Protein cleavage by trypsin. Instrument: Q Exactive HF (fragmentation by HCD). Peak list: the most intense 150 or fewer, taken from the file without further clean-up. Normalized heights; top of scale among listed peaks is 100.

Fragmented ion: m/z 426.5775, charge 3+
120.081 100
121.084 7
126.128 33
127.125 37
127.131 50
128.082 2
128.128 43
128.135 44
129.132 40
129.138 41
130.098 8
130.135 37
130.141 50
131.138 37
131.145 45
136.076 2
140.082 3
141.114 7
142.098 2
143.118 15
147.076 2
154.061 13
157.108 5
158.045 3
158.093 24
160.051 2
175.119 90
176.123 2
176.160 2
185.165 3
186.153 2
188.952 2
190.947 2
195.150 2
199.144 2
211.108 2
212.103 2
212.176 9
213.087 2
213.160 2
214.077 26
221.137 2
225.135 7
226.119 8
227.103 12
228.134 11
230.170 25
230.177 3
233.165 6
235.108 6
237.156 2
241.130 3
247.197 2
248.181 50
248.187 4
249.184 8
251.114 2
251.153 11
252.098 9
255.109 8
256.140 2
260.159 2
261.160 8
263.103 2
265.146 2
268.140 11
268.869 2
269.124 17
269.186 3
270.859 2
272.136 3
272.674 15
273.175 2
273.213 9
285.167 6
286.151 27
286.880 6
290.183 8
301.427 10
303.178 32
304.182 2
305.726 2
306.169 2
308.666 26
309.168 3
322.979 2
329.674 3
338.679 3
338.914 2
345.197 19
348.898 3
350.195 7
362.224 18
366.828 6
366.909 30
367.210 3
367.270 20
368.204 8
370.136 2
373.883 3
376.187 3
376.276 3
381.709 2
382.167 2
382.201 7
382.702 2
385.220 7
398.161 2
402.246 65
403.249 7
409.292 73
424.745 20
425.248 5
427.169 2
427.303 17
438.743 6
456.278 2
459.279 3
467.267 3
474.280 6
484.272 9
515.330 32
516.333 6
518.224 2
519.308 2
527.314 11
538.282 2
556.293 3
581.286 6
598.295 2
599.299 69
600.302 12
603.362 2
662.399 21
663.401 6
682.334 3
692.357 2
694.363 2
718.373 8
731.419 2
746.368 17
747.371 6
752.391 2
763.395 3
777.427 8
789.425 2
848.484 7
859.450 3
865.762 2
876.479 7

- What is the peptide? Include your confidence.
  (tmt)-DRDFLVQR
Posterior probability: 99%

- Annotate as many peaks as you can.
  175.119: y1, 303.178: y2, 402.246: y3, 515.330: y4, 662.399: y5, 777.427: y6, 467.267: y7^2, 345.197: b1, 251.153: b2^2, 308.666: b3^2, 763.395: b4, 382.201: b4^2, 876.479: b5, 438.743: b5^2, 157.108: y1-H2O, 158.093: y1-NH3, 285.167: y2-H2O, 286.151: y2-NH3, 385.220: y3-NH3, 484.272: b2-NH3, 599.299: b3-NH3, 746.368: b4-NH3, 859.450: b5-NH3, 848.484: a5, 185.165: internal-LV-CO, 213.160: internal-LV, 228.134: internal-VQ, 233.165: internal-FL-CO, 235.108: internal-DF-CO, 261.160: internal-FL, 263.103: internal-DF, 272.136: internal-RD, 376.187: internal-DFL, 120.081: imm. F, 230.170: whole tag, 126.128: tag reporter, 127.125: tag reporter, 127.131: tag reporter, 128.128: tag reporter, 128.135: tag reporter, 129.132: tag reporter, 129.138: tag reporter, 130.135: tag reporter, 130.141: tag reporter, 131.138: tag reporter, 131.145: tag reporter, 121.084: imm. F 13C, 176.123: y1 13C, 304.182: y2 13C, 309.168: b3^2 13C, 382.702: b4^2 13C, 403.249: y3 13C, 516.333: y4 13C, 600.302: b3-NH3 13C, 663.401: y5 13C, 747.371: b4-NH3 13C

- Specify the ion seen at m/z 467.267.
  At m/z 467.267 the ion is y7^2, which denotes the last 7 residues (RDFLVQR), charge 2+.

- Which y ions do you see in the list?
  y1, y2, y3, y4, y5, y6 and y7.

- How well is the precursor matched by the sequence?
  Calc. m/z 426.5770, error +1.2 ppm.

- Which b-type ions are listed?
  b1, b2, b3, b4 and b5.